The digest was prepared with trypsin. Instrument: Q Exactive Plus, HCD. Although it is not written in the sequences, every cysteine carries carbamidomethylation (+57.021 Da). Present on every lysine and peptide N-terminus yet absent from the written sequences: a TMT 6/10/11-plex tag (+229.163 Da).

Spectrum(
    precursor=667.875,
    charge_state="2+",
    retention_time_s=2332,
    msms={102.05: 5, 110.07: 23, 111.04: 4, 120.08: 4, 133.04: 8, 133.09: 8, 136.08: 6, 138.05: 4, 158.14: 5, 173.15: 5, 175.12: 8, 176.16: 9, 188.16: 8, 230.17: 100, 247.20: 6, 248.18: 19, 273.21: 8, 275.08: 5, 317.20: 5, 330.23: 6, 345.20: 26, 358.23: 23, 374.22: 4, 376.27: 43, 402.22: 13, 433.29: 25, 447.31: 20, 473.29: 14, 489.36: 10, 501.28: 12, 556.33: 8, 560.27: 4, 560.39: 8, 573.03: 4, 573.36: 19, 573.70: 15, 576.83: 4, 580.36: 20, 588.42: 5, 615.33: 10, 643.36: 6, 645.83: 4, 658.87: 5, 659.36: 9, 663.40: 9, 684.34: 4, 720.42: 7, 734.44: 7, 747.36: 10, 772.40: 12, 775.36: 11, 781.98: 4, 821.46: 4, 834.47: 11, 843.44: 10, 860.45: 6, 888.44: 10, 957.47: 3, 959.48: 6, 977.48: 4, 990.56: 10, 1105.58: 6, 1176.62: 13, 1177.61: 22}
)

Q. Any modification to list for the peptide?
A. No, there is none to report.

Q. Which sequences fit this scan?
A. DGVNCLAK
Confidence: near certain
Could also be: nothing close

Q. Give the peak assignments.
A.
| m/z | ion |
|---|---|
| 376.27 | y1+ |
| 447.31 | y2+ |
| 560.39 | y3+ |
| 720.42 | y4+ |
| 834.47 | y5+ |
| 990.56 | y7+ |
| 345.20 | b1+ |
| 402.22 | b2+ |
| 501.28 | b3+ |
| 615.33 | b4+ |
| 775.36 | b5+ |
| 888.44 | b6+ |
| 959.48 | b7+ |
| 317.20 | a1+ |
| 374.22 | a2+ |
| 473.29 | a3+ |
| 747.36 | a5+ |
| 860.45 | a6+ |
| 658.87 | prec-H2O++ |
| 659.36 | prec-NH3++ |
| 133.04 | C(cam) immonium |
| 230.17 | tag ion |

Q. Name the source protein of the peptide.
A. DDB1- and CUL4-associated factor 13 (Dcaf13, Q6PAC3), residues 67 to 74.

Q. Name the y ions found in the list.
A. y1, y2, y3, y4, y5 and y7.

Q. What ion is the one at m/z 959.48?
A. Identity of m/z 959.48: b7+ - the first 7 residues (DGVNCLA), charge 1+.

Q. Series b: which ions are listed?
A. b1, b2, b3, b4, b5, b6 and b7.